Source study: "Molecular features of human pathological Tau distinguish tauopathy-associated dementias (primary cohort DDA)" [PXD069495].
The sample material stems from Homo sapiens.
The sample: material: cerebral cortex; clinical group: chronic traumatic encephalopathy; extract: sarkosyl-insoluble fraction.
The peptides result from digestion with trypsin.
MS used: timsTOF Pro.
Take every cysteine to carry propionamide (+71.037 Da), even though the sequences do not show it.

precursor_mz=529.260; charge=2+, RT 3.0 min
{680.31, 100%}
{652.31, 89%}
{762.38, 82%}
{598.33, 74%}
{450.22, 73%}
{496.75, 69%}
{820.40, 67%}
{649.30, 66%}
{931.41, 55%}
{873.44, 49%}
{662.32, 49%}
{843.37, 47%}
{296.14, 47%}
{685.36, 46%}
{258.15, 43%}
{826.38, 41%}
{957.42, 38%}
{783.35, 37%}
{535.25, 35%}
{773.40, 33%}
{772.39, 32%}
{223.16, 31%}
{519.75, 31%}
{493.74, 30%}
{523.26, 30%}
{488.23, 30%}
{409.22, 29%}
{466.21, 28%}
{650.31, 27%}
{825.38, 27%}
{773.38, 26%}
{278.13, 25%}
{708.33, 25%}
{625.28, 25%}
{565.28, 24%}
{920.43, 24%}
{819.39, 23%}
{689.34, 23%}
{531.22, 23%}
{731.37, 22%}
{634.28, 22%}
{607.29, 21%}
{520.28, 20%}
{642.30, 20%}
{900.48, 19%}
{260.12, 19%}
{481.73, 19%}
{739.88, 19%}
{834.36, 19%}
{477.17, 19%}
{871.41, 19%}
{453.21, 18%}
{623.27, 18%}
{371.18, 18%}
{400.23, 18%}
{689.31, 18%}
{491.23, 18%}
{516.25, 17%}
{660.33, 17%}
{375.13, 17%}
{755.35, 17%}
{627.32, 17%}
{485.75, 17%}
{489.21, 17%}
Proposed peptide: ASHINEMQK (prob. 99%)
Elemental formula: C43H72N14O15S; Matched intensity: 29%; Precursor neutral mass: 1056.505 Da; Peptide ends: one end was not made by the enzyme; Residues the ladder does not order: Q8-K9
Peak assignments: 535.25 -> y4 | 649.30 -> y5 | 762.38 -> y6 | 450.22 -> y7^2 | 493.74 -> y8^2 | 296.14 -> b3 | 409.22 -> b4 | 523.26 -> b5 | 652.31 -> b6 | 783.35 -> b7 | 258.15 -> y2-NH3 | 278.13 -> b3-H2O | 755.35 -> a7 | 375.13 -> internal-NEM